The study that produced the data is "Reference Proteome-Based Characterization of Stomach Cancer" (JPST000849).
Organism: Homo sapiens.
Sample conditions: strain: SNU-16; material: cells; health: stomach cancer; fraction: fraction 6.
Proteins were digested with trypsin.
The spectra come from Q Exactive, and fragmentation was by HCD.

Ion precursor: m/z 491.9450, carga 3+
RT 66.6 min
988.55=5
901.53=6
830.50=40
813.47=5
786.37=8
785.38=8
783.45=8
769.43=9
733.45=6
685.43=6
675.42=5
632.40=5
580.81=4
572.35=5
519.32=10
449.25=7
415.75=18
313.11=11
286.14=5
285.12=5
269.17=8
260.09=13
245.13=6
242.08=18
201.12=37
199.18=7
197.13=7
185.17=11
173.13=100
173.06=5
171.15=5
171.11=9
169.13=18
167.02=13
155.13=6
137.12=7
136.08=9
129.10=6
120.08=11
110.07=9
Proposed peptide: SLLGDSAPTLHLNK[Label:13C(6)15N(2)]
Match probability: 0.99
Mods: a heavy SILAC label on K14; Molecular formula: C58[13C]6H108N16[15N]2O21; Matched intensity: 67%; Bond coverage: 10 of 13; Organism: Homo sapiens; Measured neutral mass: 1472.813 Da; Order taken from the database: S1-L2, G4-D5, H11-L12
Annotation: 173.13 -> a2; 830.50 -> y7; 201.12 -> b2; 242.08 -> int. GDS-H2O; 415.75 -> y7 2+; 260.09 -> int. GDS; 519.32 -> y4; 171.11 -> int. LG; 110.07 -> immonium H; 269.17 -> y2; 137.12 -> y1-H2O; 449.25 -> int. PTLH; 733.45 -> y6; 155.13 -> y1; 901.53 -> y8; 286.14 -> int. LGD; 632.40 -> y5; 173.06 -> int. GD; 988.55 -> y9; 813.47 -> y7-NH3; 580.81 -> y11 2+